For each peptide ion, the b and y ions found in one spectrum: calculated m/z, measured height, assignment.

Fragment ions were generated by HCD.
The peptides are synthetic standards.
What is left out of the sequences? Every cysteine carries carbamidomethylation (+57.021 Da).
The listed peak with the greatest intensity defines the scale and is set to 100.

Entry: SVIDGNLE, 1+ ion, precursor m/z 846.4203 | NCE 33
148.06 4 y1
187.11 100 b2
261.14 38 y2
300.19 26 b3
375.19 5 y3
472.24 15 b5
547.24 6 y5
586.28 23 b6
660.32 10 y6
699.37 42 b7

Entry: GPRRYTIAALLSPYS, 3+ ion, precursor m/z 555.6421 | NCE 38
106.05 11 y1
269.11 8 y2
366.17 14 y3
453.20 2 y4
458.26 10 b8^2
493.78 55 b9^2
550.32 100 b10^2
606.86 53 b11^2
650.38 60 b12^2
698.91 3 b13^2
780.44 1 b14^2
986.55 2 b9
1099.64 2 b10

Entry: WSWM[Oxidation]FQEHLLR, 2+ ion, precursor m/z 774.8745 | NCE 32
175.12 35 y1
274.12 17 b2
288.20 23 y2
401.29 20 y3
538.35 43 y4
545.28 17 y8^2
638.32 27 y9^2
667.39 36 y5
681.83 25 y10^2
795.45 51 y6
942.52 100 y7
1089.55 32 y8
1275.63 6 y9
1362.66 12 y10

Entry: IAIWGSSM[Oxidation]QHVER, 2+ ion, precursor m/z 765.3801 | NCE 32
175.12 26 y1
185.13 69 b2
298.21 29 b3
304.16 20 y2
403.23 18 y3
484.29 12 b4
495.23 11 y8^2
523.74 15 y9^2
540.29 19 y4
541.31 5 b5
616.78 68 y10^2
668.35 13 y5
673.32 23 y11^2
708.84 9 y12^2
815.38 7 y6
902.41 19 y7
989.45 27 y8
990.47 8 b9
1046.47 100 y9
1232.55 68 y10
1345.63 8 y11
1416.67 4 y12

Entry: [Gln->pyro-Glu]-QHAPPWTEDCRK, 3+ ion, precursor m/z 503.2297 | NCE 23
147.11 1 y1
232.13 6 y3^2
249.10 44 b2
289.64 3 y4^2
320.14 40 b3
350.66 6 b6^2
354.16 4 y5^2
401.19 2 b7^2
404.68 9 y6^2
417.19 7 b4
463.24 5 y3
497.72 2 y7^2
514.24 1 b5
546.25 12 y8^2
578.27 7 y4
594.78 100 y9^2
630.30 41 y10^2
681.29 2 b11^2
700.32 4 b6
707.31 10 y5
808.36 11 y6
1091.49 2 y8

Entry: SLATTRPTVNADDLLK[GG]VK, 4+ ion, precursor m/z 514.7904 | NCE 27
147.11 16 y1
201.12 71 b2
244.66 2 y3^2
246.18 25 y2
272.16 11 b3
301.21 5 y4^2
357.75 6 y5^2
364.21 2 b7^2
373.21 4 b4
415.26 2 y6^2
464.27 2 b9^2
472.77 3 y7^2
488.32 92 y3
508.29 5 y8^2
521.29 6 b10^2
556.81 10 b11^2
565.31 8 y9^2
595.67 2 y15^3
601.40 100 y4
614.32 9 b12^2
619.35 16 y16^3
630.36 10 b6
671.83 16 b13^2
713.90 3 y12^2
714.49 19 y5
727.41 24 b7
828.46 3 b8
829.51 28 y6
842.47 21 y14^2
893.00 4 y15^2
927.53 10 b9
944.54 26 y7
1015.58 10 y8
1041.57 2 b10
1129.62 5 y9
1342.66 8 b13

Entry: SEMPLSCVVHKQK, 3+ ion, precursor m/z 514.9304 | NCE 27
147.11 3 y1
217.08 41 b2
275.17 1 y2
348.12 3 b3
403.27 3 y3
493.27 7 y8^2
540.33 1 y4
549.81 6 y9^2
598.33 100 y10^2
639.39 1 y5
663.85 49 y11^2
728.38 1 y12^2
985.52 6 y8

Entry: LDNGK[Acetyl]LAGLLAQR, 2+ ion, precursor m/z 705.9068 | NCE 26
175.12 9 y1
229.12 6 b2
303.18 11 y2
343.16 7 b3
374.21 25 y3
400.18 5 b4
487.30 26 y4
506.32 3 y9^2
570.29 18 b5
591.85 7 y11^2
600.38 8 y5
649.36 3 y12^2
657.40 77 y6
683.37 9 b6
728.44 100 y7
754.41 6 b7
811.43 4 b8
841.53 85 y8
924.51 4 b9
1011.63 13 y9
1037.60 4 b10
1068.65 18 y10
1182.70 5 y11
1297.72 1 y12

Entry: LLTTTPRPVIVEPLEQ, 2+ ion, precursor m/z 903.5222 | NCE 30
147.08 10 y1
227.18 15 b2
276.12 14 y2
328.22 6 b3
389.20 2 y3
486.26 55 y4
530.32 3 b5
546.84 3 b10^2
596.38 4 b11^2
615.30 4 y5
660.90 6 b12^2
709.42 4 b13^2
783.47 4 b7
830.49 2 b15^2
979.59 6 b9
1092.68 15 b10
1191.75 26 b11
1276.73 15 y11
1320.79 100 b12
1377.77 3 y12
1478.82 2 y13
1530.93 9 b14
1579.87 3 y14
1659.97 2 b15

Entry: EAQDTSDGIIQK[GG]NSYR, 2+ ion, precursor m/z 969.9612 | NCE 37
175.12 23 y1
201.09 4 b2
329.15 5 b3
338.18 12 y2
425.21 27 y3
444.17 5 b4
539.26 41 y4
781.40 55 y5
909.45 80 y6
1022.54 100 y7
1135.62 17 y8
1192.64 89 y9
1307.67 36 y10
1394.70 52 y11
1495.75 24 y12
1610.78 18 y13

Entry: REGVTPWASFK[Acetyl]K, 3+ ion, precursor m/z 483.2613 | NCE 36
147.11 7 y1
272.15 6 b5^2
286.15 2 b2
317.22 53 y2
320.67 2 b6^2
343.17 15 b3
413.71 2 b7^2
442.24 45 b4
453.25 7 y7^2
464.29 19 y3
543.29 100 b5
551.32 42 y4
622.36 58 y5
640.34 2 b6
808.44 22 y6
826.42 7 b7
905.49 7 y7